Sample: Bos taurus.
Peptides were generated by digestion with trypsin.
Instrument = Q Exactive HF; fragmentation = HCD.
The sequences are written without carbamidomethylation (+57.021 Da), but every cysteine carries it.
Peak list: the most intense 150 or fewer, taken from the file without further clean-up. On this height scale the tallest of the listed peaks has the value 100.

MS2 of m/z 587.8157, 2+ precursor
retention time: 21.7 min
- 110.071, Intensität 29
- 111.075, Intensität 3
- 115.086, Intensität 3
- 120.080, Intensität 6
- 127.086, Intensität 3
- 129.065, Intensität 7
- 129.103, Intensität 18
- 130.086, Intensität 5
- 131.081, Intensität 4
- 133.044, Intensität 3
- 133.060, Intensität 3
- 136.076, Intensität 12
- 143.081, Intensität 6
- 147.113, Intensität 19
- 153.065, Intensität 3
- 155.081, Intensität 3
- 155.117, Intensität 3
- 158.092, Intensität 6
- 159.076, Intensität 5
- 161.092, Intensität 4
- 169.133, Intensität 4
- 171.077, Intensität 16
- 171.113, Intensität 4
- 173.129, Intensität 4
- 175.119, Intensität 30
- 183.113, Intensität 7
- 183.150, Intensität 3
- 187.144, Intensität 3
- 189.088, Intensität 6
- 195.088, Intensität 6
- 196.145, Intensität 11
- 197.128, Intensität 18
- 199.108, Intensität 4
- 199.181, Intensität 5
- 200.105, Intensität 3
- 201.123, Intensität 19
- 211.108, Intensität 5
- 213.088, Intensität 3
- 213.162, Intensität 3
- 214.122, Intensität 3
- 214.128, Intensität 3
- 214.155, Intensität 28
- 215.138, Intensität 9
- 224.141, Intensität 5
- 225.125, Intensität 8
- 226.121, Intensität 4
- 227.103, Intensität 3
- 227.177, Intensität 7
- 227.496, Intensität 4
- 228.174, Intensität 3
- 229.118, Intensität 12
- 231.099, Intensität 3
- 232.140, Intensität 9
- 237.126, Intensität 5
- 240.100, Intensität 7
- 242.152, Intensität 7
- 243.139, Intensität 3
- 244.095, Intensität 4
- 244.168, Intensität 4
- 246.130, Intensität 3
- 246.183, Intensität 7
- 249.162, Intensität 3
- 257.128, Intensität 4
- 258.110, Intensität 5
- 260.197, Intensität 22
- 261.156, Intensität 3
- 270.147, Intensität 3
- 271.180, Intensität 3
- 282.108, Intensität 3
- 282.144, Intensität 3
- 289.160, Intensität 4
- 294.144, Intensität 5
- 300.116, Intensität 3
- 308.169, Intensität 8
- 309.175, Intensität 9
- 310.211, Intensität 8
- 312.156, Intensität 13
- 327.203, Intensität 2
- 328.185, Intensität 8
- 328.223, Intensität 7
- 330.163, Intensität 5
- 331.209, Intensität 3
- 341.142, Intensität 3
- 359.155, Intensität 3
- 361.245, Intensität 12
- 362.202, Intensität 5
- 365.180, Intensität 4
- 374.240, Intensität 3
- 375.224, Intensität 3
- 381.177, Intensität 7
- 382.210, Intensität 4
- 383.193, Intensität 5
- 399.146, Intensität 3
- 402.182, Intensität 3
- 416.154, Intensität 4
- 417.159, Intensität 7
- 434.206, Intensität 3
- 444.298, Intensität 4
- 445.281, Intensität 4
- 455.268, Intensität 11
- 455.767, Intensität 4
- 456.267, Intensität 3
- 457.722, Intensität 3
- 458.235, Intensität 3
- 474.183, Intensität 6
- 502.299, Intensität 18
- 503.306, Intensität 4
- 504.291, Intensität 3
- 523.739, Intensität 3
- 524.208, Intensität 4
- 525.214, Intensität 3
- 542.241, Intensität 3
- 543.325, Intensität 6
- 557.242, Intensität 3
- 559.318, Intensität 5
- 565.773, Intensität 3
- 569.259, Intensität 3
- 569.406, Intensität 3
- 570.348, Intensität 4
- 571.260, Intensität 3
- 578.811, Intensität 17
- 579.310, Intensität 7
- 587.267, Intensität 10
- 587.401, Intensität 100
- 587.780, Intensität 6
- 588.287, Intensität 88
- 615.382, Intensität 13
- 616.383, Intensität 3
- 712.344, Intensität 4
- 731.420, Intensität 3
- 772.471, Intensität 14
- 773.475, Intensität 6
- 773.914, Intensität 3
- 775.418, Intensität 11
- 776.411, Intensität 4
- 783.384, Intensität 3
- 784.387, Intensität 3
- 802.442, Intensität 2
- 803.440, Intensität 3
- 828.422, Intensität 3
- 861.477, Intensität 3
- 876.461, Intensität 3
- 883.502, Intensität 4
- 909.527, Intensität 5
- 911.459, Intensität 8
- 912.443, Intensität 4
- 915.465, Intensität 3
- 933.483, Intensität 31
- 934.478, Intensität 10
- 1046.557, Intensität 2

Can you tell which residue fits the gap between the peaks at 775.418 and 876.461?
The distance between the peaks is 101.043, which fits the residue mass of threonine (T), 101.048.

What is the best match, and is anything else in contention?
#1 QIGTCLGAQVK (prob. 0.99)

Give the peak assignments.
| m/z | ion |
|---|---|
| 933.483 | y(9) |
| 214.155 | a(2) |
| 147.113 | y(1) |
| 502.299 | y(5) |
| 129.103 | y(1)-H2O |
| 578.811 | precursor-H2O++ |
| 615.382 | y(6) |
| 775.418 | y(7) |
| 934.478 | y(9) iso1 |
| 225.125 | b(2)-NH3 |
| 246.183 | y(2) |
| 242.152 | b(2) |
| 579.310 | precursor-H2O++ iso1 |
| 130.086 | y(1)-NH3 |
| 224.141 | b(2)-H2O |
| 383.193 | b(4)-NH3 |
| 712.344 | b(7)-H2O |
| 445.281 | y(4) |
| 382.210 | b(4)-H2O |
| 503.306 | y(5) iso1 |
| 402.182 | internal-CLGA |
| 133.044 | immonium C(cam) |
| 374.240 | y(3) |
| 542.241 | b(5)-H2O |
| 616.383 | y(6) iso1 |
| 458.235 | y(9)-H2O++ |
| 271.180 | a(3) |
| 915.465 | y(9)-H2O |
| 876.461 | y(8) |
| 282.144 | b(3)-NH3 |
| 784.387 | b(8)-H2O iso1 |
| 783.384 | b(8)-H2O |
| 243.139 | y(5)-NH3++ |
| 1046.557 | y(10) |

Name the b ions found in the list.
b2.